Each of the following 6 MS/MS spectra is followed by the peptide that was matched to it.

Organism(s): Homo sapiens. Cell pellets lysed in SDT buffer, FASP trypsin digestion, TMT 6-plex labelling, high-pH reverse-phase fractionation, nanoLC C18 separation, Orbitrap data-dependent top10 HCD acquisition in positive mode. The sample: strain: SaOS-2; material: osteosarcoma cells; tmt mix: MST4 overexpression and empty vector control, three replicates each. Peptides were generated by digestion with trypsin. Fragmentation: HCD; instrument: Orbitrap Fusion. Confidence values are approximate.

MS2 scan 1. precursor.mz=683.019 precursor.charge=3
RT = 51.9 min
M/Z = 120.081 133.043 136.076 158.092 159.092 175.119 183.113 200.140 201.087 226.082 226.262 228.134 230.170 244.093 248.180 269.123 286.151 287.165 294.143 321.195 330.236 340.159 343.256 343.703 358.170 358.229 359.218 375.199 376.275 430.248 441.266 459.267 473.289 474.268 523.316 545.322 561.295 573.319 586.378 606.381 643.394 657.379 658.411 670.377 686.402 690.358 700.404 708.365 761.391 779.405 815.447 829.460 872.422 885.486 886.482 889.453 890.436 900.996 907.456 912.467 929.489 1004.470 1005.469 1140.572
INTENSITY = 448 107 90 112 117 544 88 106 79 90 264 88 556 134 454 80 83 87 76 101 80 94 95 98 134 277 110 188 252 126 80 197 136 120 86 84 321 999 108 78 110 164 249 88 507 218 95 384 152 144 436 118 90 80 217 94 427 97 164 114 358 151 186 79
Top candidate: [+229.1629]-SGVLGADGVC[+57.0215]MTFM[+15.9949]K[+229.1629] 0.90
Molecular formula: C82[13C]8H149N19[15N]2O26S3
Calculated mass: 2046.0354 Da
Share of listed intensity explained: 19%
Species: Homo sapiens
Order not shown by the fragments: S1-V3, A6-D7, V9-T12
Peak assignments:
* 230.170 = tag ion
* 120.081 = Imm-F
* 376.275 = y1
* 886.482 = b8
* 473.289 = b3
* 829.460 = b7
* 643.394 = b5
* 586.378 = b4
* 133.043 = Imm-C(cam)
* 670.377 = y3
* 523.316 = y2
* 606.381 = y3-CH4SO

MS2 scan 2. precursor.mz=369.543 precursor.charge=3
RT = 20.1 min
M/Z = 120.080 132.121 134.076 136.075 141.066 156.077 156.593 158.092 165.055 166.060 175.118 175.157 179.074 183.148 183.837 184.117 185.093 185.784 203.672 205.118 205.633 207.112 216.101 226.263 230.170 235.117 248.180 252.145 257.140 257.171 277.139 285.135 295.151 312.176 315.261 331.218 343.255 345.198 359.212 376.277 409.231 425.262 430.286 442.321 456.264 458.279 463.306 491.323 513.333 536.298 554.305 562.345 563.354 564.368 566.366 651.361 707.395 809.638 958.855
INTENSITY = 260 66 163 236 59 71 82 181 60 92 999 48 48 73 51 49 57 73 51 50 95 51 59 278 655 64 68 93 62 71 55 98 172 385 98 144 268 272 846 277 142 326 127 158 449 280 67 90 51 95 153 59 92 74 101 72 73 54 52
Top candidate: [+229.1629]-EPPEIHR 0.99
Molecular formula: C46[13C]4H80N13[15N]O14
Calculated mass: 1105.6083 Da
Share of listed intensity explained: 49%
Species: Homo sapiens
Order not shown by the fragments: none
Peak assignments:
* 175.118 = y1
* 359.212 = b1
* 230.170 = tag ion
* 456.264 = b2
* 312.176 = y2
* 425.262 = y3
* 158.092 = y1-NH3
* 295.151 = y2-NH3
* 554.305 = y4
* 331.218 = a1
* 536.298 = y4-H2O
* 156.593 = y2++
* 651.361 = y5

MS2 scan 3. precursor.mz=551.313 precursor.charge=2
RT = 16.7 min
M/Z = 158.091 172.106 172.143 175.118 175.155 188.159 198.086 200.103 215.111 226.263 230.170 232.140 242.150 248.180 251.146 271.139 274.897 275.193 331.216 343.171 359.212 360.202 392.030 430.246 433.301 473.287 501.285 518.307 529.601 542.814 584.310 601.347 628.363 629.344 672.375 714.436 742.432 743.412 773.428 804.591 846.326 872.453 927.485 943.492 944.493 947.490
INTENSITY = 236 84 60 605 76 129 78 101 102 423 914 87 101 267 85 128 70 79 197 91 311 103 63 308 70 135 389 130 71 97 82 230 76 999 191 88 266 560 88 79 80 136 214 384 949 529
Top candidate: [+229.1629]-EAAQLQGR 0.99
Molecular formula: C43[13C]4H81N14[15N]O15
Calculated mass: 1100.6141 Da
Share of listed intensity explained: 60%
Species: Homo sapiens
Order not shown by the fragments: none
Peak assignments:
* 629.344 = b4
* 230.170 = tag ion
* 175.118 = y1
* 743.412 = y7
* 501.285 = b3
* 359.212 = b1
* 430.246 = b2
* 742.432 = b5
* 158.091 = y1-NH3
* 601.347 = y5
* 331.216 = a1
* 672.375 = y6
* 473.287 = y4
* 271.139 = int(AAQ)
* 360.202 = y3
* 215.111 = y2-NH3
* 242.150 = int(QL)
* 200.103 = int(AQ)
* 343.171 = y3-NH3
* 714.436 = a5
* 232.140 = y2
* 172.106 = int(AQ-CO)
* 584.310 = y5-NH3

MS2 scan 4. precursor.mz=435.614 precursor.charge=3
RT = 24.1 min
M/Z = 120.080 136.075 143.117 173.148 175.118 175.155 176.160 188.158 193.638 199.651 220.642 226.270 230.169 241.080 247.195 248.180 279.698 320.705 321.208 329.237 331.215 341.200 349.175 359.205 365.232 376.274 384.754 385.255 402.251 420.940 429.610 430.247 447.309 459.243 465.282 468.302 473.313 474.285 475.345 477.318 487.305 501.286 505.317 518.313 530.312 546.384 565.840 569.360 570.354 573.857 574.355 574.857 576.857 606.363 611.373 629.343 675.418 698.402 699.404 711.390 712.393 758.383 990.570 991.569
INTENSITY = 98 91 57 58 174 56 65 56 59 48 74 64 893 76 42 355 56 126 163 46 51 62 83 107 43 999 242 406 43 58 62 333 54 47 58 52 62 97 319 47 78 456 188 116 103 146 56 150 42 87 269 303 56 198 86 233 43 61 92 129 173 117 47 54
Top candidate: [+229.1629]-RVTITEK[+229.1629] 0.95
Molecular formula: C52[13C]8H107N13[15N]2O16
Calculated mass: 1303.8229 Da
Share of listed intensity explained: 29%
Species: Homo sapiens
Order not shown by the fragments: V2-I4
Peak assignments:
* 376.274 = y1
* 230.169 = tag ion
* 606.363 = y3
* 505.317 = y2
* 569.360 = b3-NH3
* 487.305 = y2-H2O
* 429.610 = p-H2O+++
* 193.638 = b1++
* 465.282 = b6++

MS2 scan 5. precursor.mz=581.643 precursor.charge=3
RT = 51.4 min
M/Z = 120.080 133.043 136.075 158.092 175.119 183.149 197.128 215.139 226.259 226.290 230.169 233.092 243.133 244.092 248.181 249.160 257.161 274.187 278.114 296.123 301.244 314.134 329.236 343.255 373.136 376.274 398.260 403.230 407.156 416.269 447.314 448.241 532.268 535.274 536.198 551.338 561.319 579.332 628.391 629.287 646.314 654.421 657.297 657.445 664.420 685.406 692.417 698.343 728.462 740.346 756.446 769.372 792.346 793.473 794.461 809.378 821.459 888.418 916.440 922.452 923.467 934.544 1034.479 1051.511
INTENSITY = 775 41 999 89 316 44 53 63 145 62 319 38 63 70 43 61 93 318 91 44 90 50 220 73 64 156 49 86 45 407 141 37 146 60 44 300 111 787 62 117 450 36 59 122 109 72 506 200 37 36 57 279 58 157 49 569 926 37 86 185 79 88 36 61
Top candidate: [+229.1629]-VSYLEIYNEEVR 0.99
Molecular formula: C76[13C]4H124N17[15N]O25
Calculated mass: 1741.9090 Da
Share of listed intensity explained: 69%
Species: Homo sapiens
Order not shown by the fragments: none
Peak assignments:
* 136.075 = Imm-Y
* 821.459 = b5
* 579.332 = b3
* 809.378 = y6
* 692.417 = b4
* 646.314 = y5
* 416.269 = b2
* 230.169 = tag ion
* 274.187 = y2
* 175.119 = y1
* 551.338 = a3
* 329.236 = b1
* 532.268 = y4
* 629.287 = y5-NH3
* 561.319 = b3-H2O
* 664.420 = a4
* 257.161 = y2-NH3
* 278.114 = int(YN)
* 301.244 = a1
* 158.092 = y1-NH3
* 934.544 = b6
* 403.230 = y3
* 244.092 = int(NE)
* 373.136 = int(NEE)
* 215.139 = int(LE-CO)
* 243.133 = int(LE)
* 1051.511 = y8
* 792.346 = y6-NH3
* 398.260 = b2-H2O
* 407.156 = int(YNE)
* 536.198 = int(YNEE)
* 1034.479 = y8-NH3

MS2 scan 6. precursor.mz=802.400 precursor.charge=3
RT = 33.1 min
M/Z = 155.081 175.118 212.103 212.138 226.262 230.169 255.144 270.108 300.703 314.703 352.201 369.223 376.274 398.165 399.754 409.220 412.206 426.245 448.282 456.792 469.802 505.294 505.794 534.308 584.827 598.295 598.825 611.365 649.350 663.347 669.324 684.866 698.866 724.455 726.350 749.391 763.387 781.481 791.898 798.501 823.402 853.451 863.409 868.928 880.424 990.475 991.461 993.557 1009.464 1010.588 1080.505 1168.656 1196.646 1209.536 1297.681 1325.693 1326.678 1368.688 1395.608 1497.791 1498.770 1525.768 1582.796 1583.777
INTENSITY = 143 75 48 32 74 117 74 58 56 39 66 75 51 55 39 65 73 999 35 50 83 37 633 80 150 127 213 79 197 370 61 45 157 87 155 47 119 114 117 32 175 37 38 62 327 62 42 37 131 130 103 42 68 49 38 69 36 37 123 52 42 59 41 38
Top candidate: [+229.1629]-LRELGPDGEEAEGPGAGDGPPR 0.99
Molecular formula: C98[13C]4H162N29[15N]O37
Calculated mass: 2404.1822 Da
Share of listed intensity explained: 84%
Species: Homo sapiens
Order not shown by the fragments: L1-E3, L4-G5, G17-D18
Peak assignments:
* 426.245 = y4
* 505.794 = b7++
* 663.347 = b10++
* 880.424 = y10
* 598.825 = b9++
* 823.402 = y9
* 698.866 = b11++
* 726.350 = y8
* 155.081 = int(GP)
* 1009.464 = y11
* 1010.588 = b7
* 598.295 = y6
* 1395.608 = y15
* 763.387 = b12++
* 791.898 = b13++
* 230.169 = tag ion
* 781.481 = b5-NH3
* 1080.505 = y12
* 724.455 = b4-NH3
* 534.308 = b8++
* 611.365 = b3-NH3
* 175.118 = y1
* 369.223 = y3
* 255.144 = y2-NH3
* 412.206 = y9++
* 1325.693 = b10
* 1196.646 = b9
* 352.201 = y3-NH3
* 409.220 = y4-NH3
* 868.928 = b15++
* 990.475 = b18++
* 669.324 = y7
* 1525.768 = b12
* 270.108 = int(GPD)
* 398.165 = int(PGAGD)
* 1209.536 = y13
* 212.103 = int(GPG)
* 991.461 = y11-H2O
* 1168.656 = a9
* 1582.796 = b13
* 399.754 = b5++
* 314.703 = b3++
* 993.557 = b7-NH3
* 448.282 = b6++
* 798.501 = b5